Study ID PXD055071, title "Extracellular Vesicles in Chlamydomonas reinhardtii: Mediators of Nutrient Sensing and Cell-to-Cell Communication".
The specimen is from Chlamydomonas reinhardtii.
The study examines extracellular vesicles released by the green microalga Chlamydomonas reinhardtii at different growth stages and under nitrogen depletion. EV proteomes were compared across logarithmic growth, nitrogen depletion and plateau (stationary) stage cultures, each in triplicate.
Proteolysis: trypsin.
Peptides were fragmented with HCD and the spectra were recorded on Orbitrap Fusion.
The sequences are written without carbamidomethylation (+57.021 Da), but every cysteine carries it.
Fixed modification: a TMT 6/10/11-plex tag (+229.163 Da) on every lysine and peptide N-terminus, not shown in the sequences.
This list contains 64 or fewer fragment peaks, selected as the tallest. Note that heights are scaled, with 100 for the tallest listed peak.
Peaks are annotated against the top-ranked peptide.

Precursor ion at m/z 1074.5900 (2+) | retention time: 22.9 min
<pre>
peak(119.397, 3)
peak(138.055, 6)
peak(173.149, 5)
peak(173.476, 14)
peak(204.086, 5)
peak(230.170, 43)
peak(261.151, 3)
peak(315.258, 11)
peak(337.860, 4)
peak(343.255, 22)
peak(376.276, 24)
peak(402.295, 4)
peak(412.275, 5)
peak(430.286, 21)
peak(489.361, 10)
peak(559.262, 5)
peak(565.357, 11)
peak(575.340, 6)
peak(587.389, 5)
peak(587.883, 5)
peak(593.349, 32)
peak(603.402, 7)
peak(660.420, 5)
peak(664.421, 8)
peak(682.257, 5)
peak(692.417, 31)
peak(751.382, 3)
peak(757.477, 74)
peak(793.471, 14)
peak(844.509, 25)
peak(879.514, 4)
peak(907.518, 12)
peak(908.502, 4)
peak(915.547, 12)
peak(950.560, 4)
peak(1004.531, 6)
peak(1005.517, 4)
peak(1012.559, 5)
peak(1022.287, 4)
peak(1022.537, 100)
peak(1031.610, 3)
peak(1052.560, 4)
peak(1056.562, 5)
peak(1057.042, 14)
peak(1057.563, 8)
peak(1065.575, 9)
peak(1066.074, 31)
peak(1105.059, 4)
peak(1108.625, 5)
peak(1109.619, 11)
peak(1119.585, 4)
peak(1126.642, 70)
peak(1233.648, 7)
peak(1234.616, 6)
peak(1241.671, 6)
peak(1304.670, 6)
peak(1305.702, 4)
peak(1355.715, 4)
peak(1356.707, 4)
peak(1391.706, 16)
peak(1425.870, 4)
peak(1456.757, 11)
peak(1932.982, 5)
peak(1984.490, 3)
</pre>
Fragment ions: 376.276 (y1); 489.361 (y2); 603.402 (y3); 660.420 (y4); 757.477 (y5); 844.509 (y6); 915.547 (y7); 1126.642 (y9); 1241.671 (y10); 1355.715 (y11); 1456.757 (y12); 343.255 (b1); 430.286 (b2); 593.349 (b3); 692.417 (b4); 793.471 (b5); 907.518 (b6); 1022.537 (b7); 1119.585 (b8); 1304.670 (b10); 1391.706 (b11); 1012.559 (y8-NH3); 1108.625 (y9-H2O); 1109.619 (y9-NH3); 412.275 (b2-H2O); 575.340 (b3-H2O); 1004.531 (b7-H2O); 1005.517 (b7-NH3); 315.258 (a1); 402.295 (a2); 565.357 (a3); 664.421 (a4); 879.514 (a6); 1065.575 (parent-H2O++); 1066.074 (parent-NH3++); 230.170 (cleaved tag); 1356.707 (y11 M+1)
Peptide candidates: {"LSYVTNDPNASPGNLK": "confident, 99%"}
Mods: only the fixed ones
Precursor error: +1.2 ppm
Cleavages seen: 15 of 15
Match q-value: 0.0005
Protein match: PPM-type phosphatase domain-containing protein (CHLRE_01g030200v5, A8HQG8)
Organism: Chlamydomonas reinhardtii
Observed mass: 2147.165 Da
Order not shown by the fragments: none